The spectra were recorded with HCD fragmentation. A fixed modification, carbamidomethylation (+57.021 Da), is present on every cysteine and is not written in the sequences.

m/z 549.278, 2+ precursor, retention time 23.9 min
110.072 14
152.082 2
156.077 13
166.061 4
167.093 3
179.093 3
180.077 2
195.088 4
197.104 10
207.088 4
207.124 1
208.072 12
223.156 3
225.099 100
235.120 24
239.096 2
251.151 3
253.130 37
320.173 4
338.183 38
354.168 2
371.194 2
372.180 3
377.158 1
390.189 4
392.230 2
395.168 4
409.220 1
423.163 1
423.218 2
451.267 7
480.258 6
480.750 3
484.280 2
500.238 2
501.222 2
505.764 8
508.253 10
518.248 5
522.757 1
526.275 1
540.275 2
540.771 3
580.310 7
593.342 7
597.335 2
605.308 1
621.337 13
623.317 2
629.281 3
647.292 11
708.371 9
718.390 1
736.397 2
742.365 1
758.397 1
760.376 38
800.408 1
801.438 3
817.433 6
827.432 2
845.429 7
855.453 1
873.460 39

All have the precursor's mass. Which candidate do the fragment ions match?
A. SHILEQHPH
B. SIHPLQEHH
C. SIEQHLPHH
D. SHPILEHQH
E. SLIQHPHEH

A, i.e. SHILEQHPH. b and y ions with a match: 15 for A, 4 for B, 4 for C, 4 for D and 2 for E.

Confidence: confident, 99%
Fragment assignments:
156.077 y1
253.130 y2
390.189 y3
518.248 y4
647.292 y5
760.376 y6
873.460 y7
505.764 y8²⁺
225.099 b2
338.183 b3
451.267 b4
580.310 b5
708.371 b6
845.429 b7
423.218 b7²⁺
235.120 y2-H2O
500.238 y4-H2O
501.222 y4-NH3
629.281 y5-H2O
742.365 y6-H2O
372.180 y6-NH3²⁺
855.453 y7-H2O
207.088 b2-H2O
320.173 b3-H2O
197.104 a2
817.433 a7
540.275 precursor-H2O²⁺
540.771 precursor-NH3²⁺
223.156 int. HI-CO
251.151 int. HI
371.194 int. LEQ
377.158 int. EQH-H2O
395.168 int. EQH
484.280 int. ILEQ
508.253 int. LEQH
110.072 immonium H